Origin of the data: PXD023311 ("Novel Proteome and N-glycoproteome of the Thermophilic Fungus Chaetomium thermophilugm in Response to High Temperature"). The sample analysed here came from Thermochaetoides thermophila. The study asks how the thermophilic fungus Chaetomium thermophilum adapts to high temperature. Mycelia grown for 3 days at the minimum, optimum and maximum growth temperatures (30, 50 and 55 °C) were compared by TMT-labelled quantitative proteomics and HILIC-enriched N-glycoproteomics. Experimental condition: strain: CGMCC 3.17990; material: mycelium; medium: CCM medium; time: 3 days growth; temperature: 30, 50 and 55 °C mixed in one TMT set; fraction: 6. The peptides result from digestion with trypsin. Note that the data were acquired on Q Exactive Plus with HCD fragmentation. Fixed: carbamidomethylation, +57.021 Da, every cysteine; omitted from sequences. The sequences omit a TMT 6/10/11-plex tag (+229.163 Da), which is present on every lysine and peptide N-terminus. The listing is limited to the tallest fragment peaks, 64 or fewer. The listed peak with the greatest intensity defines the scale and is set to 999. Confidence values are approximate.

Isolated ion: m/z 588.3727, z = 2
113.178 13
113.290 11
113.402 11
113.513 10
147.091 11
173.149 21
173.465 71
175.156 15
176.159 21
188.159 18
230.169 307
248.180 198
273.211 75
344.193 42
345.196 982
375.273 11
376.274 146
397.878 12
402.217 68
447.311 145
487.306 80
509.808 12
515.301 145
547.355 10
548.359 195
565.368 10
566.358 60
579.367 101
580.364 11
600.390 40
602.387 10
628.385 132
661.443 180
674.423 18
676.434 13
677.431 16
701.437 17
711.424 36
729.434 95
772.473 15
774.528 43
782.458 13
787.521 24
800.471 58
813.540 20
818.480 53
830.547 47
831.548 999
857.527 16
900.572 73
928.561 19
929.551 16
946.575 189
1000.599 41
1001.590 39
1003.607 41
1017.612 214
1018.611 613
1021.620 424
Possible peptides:
1. N[Deamidated]GILTAK, probability 0.99
Formula: C47[13C]8H96N10[15N]2O15
Calculated monoisotopic mass: 1174.7327 Da
Precursor mass error: -1.6 ppm
Intensity explained: 60%
Backbone bonds with an ion: 6 of 6
Protein: Probable alpha/beta-glucosidase agdC (CTHT_0050770, G0SD45)
Protein's organism: Chaetomium thermophilum
Neutral mass: 1174.731 Da
Peaks accounted for:
230.169,cleaved tag
345.196,b1
376.274,y1
402.217,b2
447.311,y2
487.306,a3
515.301,b3
548.359,y3
579.367,p-H2O++
600.390,a4
628.385,b4
661.443,y4
701.437,a5
711.424,b5-H2O
729.434,b5
772.473,a6
774.528,y5
782.458,b6-H2O
800.471,b6
813.540,y6-H2O
831.548,y6